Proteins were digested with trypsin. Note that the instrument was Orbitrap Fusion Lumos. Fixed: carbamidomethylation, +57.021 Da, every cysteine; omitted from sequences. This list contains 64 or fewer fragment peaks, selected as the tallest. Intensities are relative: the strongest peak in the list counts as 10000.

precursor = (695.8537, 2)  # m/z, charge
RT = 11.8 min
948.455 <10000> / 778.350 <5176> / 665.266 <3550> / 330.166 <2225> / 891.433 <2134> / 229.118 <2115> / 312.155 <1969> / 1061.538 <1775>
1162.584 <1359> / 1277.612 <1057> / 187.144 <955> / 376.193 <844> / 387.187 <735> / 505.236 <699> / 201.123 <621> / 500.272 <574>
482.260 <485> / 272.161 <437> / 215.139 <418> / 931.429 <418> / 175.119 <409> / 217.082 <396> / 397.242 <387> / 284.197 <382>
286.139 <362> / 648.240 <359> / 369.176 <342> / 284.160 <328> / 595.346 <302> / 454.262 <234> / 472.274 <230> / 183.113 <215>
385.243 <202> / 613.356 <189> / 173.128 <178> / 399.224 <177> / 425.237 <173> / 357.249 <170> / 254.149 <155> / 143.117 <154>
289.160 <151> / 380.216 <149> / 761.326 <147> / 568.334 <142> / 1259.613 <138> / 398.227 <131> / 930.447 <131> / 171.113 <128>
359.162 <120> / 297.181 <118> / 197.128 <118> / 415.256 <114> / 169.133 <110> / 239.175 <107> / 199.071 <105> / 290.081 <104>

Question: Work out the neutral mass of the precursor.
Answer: The neutral mass is 1389.693 Da, from (m/z − 1.00728) × 2.

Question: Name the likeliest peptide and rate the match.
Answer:
#1 IDTLGLLCESNR, 99%

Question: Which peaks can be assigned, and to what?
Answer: {"143.12": "LG-CO internal", "171.11": "LG internal", "175.12": "y1", "187.14": "TL-CO internal", "197.13": "TL-H2O internal", "199.07": "DT-H2O internal", "201.12": "a2", "215.14": "TL internal", "217.08": "DT internal", "229.12": "b2", "254.15": "TLG-H2O internal", "272.16": "TLG internal", "284.20": "LGL internal", "289.16": "y2", "290.08": "CE internal", "312.16": "b3-H2O", "330.17": "b3", "376.19": "y3", "385.24": "TLGL internal", "387.19": "DTLG internal", "425.24": "b4-H2O", "472.27": "a5", "482.26": "b5-H2O", "500.27": "b5", "505.24": "y4", "595.35": "b6-H2O", "613.36": "b6", "648.24": "y5-NH3", "665.27": "y5", "761.33": "y6-NH3", "778.35": "y6", "891.43": "y7", "930.45": "y8-H2O", "931.43": "y8-NH3", "948.46": "y8", "1061.54": "y9", "1162.58": "y10", "1259.61": "y11-H2O", "1277.61": "y11"}

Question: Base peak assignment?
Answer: That's y8 at m/z 948.455, in other words the last 8 residues (GLLCESNR), charge 1+.

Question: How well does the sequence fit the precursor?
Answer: We calculate m/z 695.8534, so the error is +0.5 ppm.

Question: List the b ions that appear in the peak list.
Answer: b2, b3, b5 and b6.